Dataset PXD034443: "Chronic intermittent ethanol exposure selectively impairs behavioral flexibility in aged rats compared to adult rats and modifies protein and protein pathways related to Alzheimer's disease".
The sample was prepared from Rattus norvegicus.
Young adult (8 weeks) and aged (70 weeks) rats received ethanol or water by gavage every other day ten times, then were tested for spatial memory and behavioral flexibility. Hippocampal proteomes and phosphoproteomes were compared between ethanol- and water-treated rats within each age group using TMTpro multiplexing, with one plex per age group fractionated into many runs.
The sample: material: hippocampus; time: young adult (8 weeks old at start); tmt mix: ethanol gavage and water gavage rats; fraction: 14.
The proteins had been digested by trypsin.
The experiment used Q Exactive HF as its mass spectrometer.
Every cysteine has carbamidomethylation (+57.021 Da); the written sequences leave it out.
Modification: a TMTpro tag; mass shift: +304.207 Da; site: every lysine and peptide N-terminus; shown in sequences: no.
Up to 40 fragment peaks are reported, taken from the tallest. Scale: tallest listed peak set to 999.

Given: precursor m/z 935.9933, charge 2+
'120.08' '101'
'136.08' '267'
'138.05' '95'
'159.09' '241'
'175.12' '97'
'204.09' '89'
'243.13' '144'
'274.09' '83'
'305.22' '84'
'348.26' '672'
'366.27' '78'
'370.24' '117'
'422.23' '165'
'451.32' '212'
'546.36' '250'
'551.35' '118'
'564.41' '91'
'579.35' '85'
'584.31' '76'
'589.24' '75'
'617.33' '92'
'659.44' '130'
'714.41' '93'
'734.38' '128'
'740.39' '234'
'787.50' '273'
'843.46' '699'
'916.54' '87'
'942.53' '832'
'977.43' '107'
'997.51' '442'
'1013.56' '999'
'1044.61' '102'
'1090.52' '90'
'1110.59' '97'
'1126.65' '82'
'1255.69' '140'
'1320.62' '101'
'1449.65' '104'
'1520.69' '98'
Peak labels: b2 (551.35), b3 (714.41), b4 (843.46), b5 (942.53), b6 (1013.56), b7 (1126.65), b8 (1255.69), int. LE (243.13), immonium F (120.08), immonium Y (136.08), cleaved tag (305.22)
Sequence: FVYEVALEYLSSF, probability 0.99
Molecular formula: C85[13C]7H132N14[15N]2O25
Precursor error: -0.2 ppm
Explained intensity: 44%
Cleavages seen: 7 of 12
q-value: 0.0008
Protein's organism: Rattus norvegicus
Measured neutral mass: 1869.972 Da
Stretches of unproven order: F1-V2, Y9-F13